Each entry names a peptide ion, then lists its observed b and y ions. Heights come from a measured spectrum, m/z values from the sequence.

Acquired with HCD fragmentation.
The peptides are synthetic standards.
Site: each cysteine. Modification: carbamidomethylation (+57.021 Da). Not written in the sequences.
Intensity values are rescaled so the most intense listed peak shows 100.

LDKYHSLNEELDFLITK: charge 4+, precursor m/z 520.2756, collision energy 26
147.11:8(y1) 229.12:10(b2) 237.67:2(y4++) 248.16:23(y2) 311.20:7(y5++) 357.21:1(b3) 361.24:37(y3) 368.72:2(y6++) 425.26:2(y7++) 474.33:32(y4)
486.25:8(b8++) 520.28:36(b4) 550.77:51(b9++) 615.29:100(b10++) 621.40:34(y5) 657.34:10(b5) 671.84:8(b11++) 729.35:46(b12++) 736.42:62(y6) 802.88:14(b13++)
849.51:14(y7) 859.43:2(b14++)

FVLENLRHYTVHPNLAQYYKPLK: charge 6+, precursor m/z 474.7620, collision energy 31
147.11:59(y1) 247.14:33(b2) 260.20:16(y2) 324.71:4(y5++) 357.25:100(y3) 360.23:3(b3) 375.22:4(y9+++) 406.24:6(y6++) 445.59:62(y11+++) 470.27:6(y7++)
485.34:32(y4) 491.27:11(y12+++) 562.33:17(y9++) 574.30:20(b14+++) 586.81:4(b9++) 612.00:4(b15+++) 612.33:9(y15+++) 619.35:24(y10++) 637.34:10(b10++) 648.41:37(y5)
667.88:30(y11++) 678.36:5(b17+++) 716.40:4(b6) 755.40:4(b12++) 785.76:3(y19+++) 811.47:35(y6) 836.46:5(y14++) 860.95:5(b14++) 939.53:19(y7) 953.01:3(b16++)
986.53:3(y16++) 1010.57:16(y8) 1123.65:4(y9)

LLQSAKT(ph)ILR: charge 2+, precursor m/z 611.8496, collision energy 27
175.12:16(y1) 227.18:14(b2) 288.20:13(y2) 355.23:12(b3) 401.29:10(y3) 498.77:34(y8++) 513.30:100(b5) 555.31:22(y9++) 641.40:5(b6) 710.40:8(y5)
781.43:6(y6) 868.47:25(y7) 996.52:5(y8) 1048.58:6(b9)

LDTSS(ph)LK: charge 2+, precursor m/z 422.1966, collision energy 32
147.11:100(y1) 229.12:96(b2) 260.20:95(y2) 427.20:11(y3) 615.27:59(y5) 730.30:78(y6)

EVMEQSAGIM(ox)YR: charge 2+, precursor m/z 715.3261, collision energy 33
175.12:28(y1) 229.12:100(b2) 338.18:35(y2) 360.16:17(b3) 485.22:35(y3) 489.20:12(b4) 598.30:12(y4) 601.27:3(y10++) 617.26:4(b5) 655.32:72(y5)
726.36:54(y6) 813.39:98(y7) 941.45:64(y8) 1070.49:40(y9) 1201.53:33(y10)

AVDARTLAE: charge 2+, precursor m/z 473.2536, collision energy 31
148.06:19(y1) 171.11:24(b2) 219.10:15(y2) 286.14:4(b3) 513.28:2(b5) 589.33:5(y5) 614.33:3(b6) 660.37:14(y6) 727.41:15(b7) 775.39:100(y7)
798.45:16(b8) 874.46:3(y8)

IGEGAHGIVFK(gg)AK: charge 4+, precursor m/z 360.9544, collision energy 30
147.11:56(y1) 171.11:22(b2) 218.15:98(y2) 304.18:3(y4++) 311.65:11(b7++) 368.19:5(b8++) 460.29:95(y3) 507.30:50(y8++) 542.82:40(y9++) 565.27:12(b6)
571.33:35(y10++) 607.36:100(y4) 622.29:80(b7) 635.85:39(y11++) 664.36:9(y12++) 706.42:41(y5) 735.38:24(b8) 819.51:35(y6) 834.45:12(b9) 876.53:44(y7)